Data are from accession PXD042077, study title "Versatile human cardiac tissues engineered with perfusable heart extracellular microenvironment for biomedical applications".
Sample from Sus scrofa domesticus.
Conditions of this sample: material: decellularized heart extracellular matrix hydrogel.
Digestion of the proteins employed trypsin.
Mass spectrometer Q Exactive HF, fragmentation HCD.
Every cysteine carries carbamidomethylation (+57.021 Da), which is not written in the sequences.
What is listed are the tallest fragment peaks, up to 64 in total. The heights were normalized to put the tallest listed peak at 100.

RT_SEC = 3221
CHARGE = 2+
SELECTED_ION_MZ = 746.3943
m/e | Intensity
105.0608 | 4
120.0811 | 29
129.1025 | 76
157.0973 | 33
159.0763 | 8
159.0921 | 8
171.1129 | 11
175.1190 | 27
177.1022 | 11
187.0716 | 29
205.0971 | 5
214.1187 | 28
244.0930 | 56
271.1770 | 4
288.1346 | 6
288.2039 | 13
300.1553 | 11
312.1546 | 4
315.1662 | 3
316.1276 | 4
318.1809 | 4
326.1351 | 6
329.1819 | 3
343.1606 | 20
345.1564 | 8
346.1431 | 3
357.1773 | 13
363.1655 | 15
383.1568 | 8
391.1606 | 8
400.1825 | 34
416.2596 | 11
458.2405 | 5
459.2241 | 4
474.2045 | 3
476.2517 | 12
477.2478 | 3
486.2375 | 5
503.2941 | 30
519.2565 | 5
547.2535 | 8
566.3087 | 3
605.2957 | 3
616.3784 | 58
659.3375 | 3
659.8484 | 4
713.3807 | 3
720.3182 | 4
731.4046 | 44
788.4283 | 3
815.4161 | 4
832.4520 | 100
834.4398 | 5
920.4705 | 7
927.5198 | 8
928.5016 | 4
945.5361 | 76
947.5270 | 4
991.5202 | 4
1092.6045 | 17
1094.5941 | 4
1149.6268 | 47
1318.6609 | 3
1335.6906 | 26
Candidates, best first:
1) (+43.01)-IGEGFLTDLSQLR (fairly confident, 85%)
Theoretical neutral mass: 1490.7729 Da
Mass error: +0.8 ppm
Share of listed intensity explained: 83%
Cleavages seen: 12 of 12
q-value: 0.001
Residues whose order the peaks leave open: none
Identified fragments: 120.0811 imm F, 129.1025 a(1)+, 157.0973 b(1)+, 159.0763 internal-GE-CO, 175.1190 y(1)+, 177.1022 internal-GF-CO, 187.0716 internal-GE, 205.0971 internal-GF, 214.1187 b(2)+, 244.0930 internal-GEG, 271.1770 y(2)-NH3+, 288.2039 y(2)+, 315.1662 a(3)+, 318.1809 internal-GFL, 329.1819 internal-LSQ, 343.1606 b(3)+, 391.1606 internal-GEGF, 400.1825 b(4)+, 416.2596 y(3)+, 503.2941 y(4)+, 519.2565 a(5)+, 547.2535 b(5)+, 566.3087 y(10)-H2O++, 616.3784 y(5)+, 659.3375 y(12)-H2O++, 731.4046 y(6)+, 832.4520 y(7)+, 927.5198 y(8)-H2O+, 928.5016 y(8)-NH3+, 945.5361 y(8)+, 1092.6045 y(9)+, 1149.6268 y(10)+, 1318.6609 y(12)-NH3+, 1335.6906 y(12)+